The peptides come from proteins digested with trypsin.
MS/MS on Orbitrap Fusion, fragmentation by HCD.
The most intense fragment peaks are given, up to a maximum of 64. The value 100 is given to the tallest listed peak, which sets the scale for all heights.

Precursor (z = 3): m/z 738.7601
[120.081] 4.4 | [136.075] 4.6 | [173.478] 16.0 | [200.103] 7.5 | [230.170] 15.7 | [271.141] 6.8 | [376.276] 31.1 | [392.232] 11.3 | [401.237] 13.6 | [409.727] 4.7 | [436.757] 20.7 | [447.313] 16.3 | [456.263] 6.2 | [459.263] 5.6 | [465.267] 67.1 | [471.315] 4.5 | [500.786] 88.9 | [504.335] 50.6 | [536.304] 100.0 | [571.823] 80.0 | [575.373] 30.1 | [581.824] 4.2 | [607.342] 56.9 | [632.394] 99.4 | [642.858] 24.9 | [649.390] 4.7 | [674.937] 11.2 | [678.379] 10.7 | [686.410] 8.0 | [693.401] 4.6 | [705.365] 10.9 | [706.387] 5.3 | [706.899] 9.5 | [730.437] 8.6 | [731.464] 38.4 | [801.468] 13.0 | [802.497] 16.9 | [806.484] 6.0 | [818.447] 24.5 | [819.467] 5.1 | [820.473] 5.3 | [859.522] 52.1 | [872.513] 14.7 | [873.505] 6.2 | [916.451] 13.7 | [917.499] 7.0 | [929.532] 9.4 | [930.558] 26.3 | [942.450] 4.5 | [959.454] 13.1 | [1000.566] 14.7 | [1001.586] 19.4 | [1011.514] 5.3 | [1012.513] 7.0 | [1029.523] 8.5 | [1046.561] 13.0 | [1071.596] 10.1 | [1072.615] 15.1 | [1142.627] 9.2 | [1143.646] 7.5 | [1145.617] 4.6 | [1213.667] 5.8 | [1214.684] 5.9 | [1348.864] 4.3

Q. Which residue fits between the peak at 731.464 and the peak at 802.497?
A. The spacing of 71.033 matches alanine (A), whose residue mass is 71.037.

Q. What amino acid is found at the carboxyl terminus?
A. The residue is lysine (K).

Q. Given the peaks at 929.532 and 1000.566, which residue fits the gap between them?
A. Difference 71.034, in line with alanine (A) (residue mass 71.037).

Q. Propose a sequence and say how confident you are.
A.
1. [TMT6plex]-VAATGTAAGAAAAAAGAVGAGAK[TMT6plex] (firm, 99%)

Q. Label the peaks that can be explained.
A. 632.39 is y5+, 859.52 is y8+, 504.34 is y3+, 731.46 is y6+, 376.28 is y1+, 575.37 is y4+, 930.56 is y9+, 1001.59 is y10+, 802.50 is y7+, 447.31 is y2+, 230.17 is cleaved tag, 1072.62 is y11+, 1000.57 is b10+, 872.51 is b8+, 801.47 is b7+, 1071.60 is b11+, 929.53 is b9+, 1142.63 is b12+, 730.44 is b6+, 200.10 is AAG internal, 271.14 is AAGA internal, 1213.67 is b13+, 471.32 is b3+